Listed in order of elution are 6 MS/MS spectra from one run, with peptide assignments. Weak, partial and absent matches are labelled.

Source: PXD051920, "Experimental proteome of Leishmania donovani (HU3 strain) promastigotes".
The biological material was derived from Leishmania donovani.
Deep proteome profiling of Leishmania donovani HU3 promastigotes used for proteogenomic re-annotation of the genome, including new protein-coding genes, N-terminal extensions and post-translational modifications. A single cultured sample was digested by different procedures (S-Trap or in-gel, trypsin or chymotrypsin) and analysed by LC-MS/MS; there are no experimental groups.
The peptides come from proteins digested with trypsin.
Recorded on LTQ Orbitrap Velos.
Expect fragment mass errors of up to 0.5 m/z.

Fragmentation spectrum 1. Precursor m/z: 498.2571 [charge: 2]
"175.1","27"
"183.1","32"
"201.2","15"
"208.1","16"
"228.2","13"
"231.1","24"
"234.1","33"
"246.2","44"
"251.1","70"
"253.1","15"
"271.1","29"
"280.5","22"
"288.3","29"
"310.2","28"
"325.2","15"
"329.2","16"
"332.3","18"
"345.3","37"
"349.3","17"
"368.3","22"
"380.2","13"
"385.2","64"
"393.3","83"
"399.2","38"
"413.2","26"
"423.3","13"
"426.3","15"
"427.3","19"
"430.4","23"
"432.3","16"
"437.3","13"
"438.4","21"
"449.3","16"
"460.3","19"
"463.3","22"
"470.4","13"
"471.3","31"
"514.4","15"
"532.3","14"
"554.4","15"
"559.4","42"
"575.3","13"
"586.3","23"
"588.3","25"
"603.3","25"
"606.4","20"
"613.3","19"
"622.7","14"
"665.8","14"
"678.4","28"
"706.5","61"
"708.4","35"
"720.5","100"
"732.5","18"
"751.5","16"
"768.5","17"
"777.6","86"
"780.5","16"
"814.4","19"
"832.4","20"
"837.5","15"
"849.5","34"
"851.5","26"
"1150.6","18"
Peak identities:
y2	246.2
y3	393.3
y5	606.4
y6	720.5
y7	851.5
y7 2+	426.3
b6	603.3
b8	849.5
y2-H2O	228.2
b6-NH3	586.3
b7-H2O	732.5
b8-NH3	832.4
a6	575.3
Candidate peptides:
1. SGMNNVFVK - 95%
Observed mass: 994.500 Da

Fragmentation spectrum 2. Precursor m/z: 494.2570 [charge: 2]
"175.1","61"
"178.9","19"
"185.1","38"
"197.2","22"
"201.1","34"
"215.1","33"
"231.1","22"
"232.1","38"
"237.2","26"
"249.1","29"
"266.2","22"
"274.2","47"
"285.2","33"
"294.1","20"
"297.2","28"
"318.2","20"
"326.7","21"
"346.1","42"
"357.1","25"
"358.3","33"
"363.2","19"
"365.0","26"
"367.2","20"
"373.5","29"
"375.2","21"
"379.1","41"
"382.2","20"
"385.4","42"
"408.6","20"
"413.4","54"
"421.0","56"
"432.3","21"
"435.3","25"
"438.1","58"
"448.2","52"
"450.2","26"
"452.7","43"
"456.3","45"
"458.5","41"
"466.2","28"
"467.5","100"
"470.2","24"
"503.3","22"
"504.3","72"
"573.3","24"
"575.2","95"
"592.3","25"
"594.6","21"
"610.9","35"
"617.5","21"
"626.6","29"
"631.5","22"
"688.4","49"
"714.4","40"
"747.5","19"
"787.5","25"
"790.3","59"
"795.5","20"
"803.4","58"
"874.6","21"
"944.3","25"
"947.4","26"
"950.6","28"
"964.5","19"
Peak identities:
y1	175.1
y2	274.2
y4	504.3
y5	575.2
y6	688.4
y7	803.4
y8	874.6
b2	185.1
b7	714.4
b5-H2O	466.2
b8-H2O	795.5
Candidate peptides:
1. LADIADDVR - 85%
Observed mass: 986.499 Da

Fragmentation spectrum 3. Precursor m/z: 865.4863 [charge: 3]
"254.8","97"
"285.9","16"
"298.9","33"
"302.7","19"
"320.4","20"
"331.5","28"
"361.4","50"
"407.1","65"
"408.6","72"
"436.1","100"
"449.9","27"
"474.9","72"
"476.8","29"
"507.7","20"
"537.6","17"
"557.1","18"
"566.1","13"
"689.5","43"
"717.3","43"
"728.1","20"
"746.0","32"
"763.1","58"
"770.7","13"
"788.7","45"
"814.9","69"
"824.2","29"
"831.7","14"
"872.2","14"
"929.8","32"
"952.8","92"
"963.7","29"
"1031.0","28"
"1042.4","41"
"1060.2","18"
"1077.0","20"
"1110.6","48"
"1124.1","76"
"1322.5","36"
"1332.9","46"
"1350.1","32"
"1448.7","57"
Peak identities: no assignments
Candidate peptides: none found
Observed mass: 2593.437 Da

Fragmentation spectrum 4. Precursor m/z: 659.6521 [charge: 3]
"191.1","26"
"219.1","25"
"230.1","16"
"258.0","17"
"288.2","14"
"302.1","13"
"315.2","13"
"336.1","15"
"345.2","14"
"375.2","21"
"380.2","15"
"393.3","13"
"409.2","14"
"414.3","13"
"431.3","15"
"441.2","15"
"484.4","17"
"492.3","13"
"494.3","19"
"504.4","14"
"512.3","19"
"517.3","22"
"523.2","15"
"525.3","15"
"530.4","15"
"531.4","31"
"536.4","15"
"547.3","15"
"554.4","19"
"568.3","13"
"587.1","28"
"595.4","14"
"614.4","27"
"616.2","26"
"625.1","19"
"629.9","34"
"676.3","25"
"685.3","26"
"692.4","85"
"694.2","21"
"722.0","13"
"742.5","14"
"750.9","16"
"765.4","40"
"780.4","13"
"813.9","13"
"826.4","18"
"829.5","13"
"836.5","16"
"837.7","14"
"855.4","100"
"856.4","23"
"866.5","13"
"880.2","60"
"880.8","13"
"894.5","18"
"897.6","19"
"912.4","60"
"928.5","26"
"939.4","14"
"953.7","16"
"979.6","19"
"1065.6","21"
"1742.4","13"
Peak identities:
y3	431.3
y5	692.4
y6	855.4
y8	1065.6
y13 2+	836.5
y14 2+	880.2
y14 3+	587.1
y15 2+	953.7
b2	219.1
b8	912.4
y3-NH3	414.3
b3-H2O	288.2
b4-H2O	345.2
b7-NH3	780.4
b8-H2O	894.5
a2	191.1
y6 13C	856.4
Candidate peptides:
1. AFSGDYRDPLYFNHFK - 95%
Observed mass: 1975.934 Da

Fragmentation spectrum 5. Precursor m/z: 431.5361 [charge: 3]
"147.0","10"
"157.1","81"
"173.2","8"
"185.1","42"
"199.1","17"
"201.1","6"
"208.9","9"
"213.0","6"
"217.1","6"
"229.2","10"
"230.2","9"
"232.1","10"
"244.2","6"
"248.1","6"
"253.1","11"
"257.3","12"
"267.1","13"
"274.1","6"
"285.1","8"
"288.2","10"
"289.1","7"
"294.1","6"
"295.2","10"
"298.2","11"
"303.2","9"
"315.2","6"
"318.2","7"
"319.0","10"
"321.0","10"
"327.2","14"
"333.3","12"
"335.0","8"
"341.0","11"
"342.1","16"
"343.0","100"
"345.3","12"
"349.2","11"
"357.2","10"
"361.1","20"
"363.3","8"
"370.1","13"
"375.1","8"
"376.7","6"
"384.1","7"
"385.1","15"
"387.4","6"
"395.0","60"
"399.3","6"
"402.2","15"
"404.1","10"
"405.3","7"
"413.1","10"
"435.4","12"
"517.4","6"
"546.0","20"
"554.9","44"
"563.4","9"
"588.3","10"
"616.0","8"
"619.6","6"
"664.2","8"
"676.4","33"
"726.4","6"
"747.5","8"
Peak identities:
y2	288.2
y7	747.5
b5	546.0
b8 2+	395.0
y1-H2O	157.1
y3-H2O	399.3
Candidate peptides:
1. NLTC(cam)GGDASELR - 30%
Observed mass: 1291.586 Da

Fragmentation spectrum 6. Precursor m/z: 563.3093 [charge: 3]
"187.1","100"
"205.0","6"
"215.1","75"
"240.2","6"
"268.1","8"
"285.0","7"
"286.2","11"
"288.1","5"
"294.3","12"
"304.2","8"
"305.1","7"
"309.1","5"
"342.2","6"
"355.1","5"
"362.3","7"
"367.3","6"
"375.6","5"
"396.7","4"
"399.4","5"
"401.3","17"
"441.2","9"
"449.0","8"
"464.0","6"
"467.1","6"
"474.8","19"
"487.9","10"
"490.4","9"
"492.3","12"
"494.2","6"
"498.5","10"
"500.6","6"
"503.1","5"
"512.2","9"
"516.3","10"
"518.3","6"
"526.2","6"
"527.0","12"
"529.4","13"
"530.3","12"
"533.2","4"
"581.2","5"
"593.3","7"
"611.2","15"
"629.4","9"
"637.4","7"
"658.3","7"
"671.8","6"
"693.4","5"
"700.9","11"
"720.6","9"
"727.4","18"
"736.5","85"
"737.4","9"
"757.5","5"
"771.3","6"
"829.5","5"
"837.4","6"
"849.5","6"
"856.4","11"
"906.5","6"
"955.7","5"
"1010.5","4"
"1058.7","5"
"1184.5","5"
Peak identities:
y2	304.2
y10	1058.7
y12 2+	658.3
b2	286.2
b3 2+	187.1
b7	856.4
b11	1184.5
b14 2+	757.5
y7-H2O	727.4
b2-H2O	268.1
b3-H2O	355.1
Candidate peptides:
1. WVSEQLLSAGLSLER - 30%
2. KVGVNLSAKDYAYMK picked at isotope +1 - 5%
The evidence is split between these peptides.
Observed mass: 1686.906 Da